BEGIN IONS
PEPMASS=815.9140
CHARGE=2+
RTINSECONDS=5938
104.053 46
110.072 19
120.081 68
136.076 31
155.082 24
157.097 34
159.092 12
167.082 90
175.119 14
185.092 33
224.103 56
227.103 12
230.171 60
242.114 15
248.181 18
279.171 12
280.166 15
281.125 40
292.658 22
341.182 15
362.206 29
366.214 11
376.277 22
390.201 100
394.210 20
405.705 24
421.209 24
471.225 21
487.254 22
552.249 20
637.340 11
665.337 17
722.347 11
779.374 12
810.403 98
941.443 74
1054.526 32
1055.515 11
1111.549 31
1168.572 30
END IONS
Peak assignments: 279.17 y2 | 390.20 b1 | 487.25 b2 | 810.40 b5 | 941.44 b6 | 1054.53 b7 | 1111.55 b8 | 1168.57 b9 | 362.21 a1 | 155.08 GP internal | 157.10 PS-CO internal | 167.08 PS-H2O internal | 185.09 PS internal | 224.10 GPS-H2O internal | 227.10 PE internal | 242.11 GPS internal | 421.21 PPPE internal | 471.23 PEML internal | 552.25 PPPEM internal | 665.34 PPPEML internal | 104.05 imm(M) | 120.08 imm(F) | 230.17 whole tag
Proposed sequence: (+229.16)-C(+57.02)PPPEMLGGPSIF
Posterior probability: 0.99
Theoretical neutral mass: 1629.8098 Da
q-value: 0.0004
Order taken from the database: P3-E5, P10-S11, I12-F13

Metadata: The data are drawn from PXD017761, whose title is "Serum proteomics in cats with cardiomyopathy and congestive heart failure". Material from Felis catus was analysed. The study looks for serum protein biomarkers of feline primary cardiomyopathy with congestive heart failure. Serum from cats with cardiomyopathy and congestive heart failure, cats with asymptomatic cardiomyopathy and healthy cats was compared by TMT-based quantitative proteomics. Each run is a TMT sixplex pool of five samples plus a pooled internal standard. Experimental condition: material: serum. Cleavage enzyme: trypsin. Note that the instrument was Q Exactive.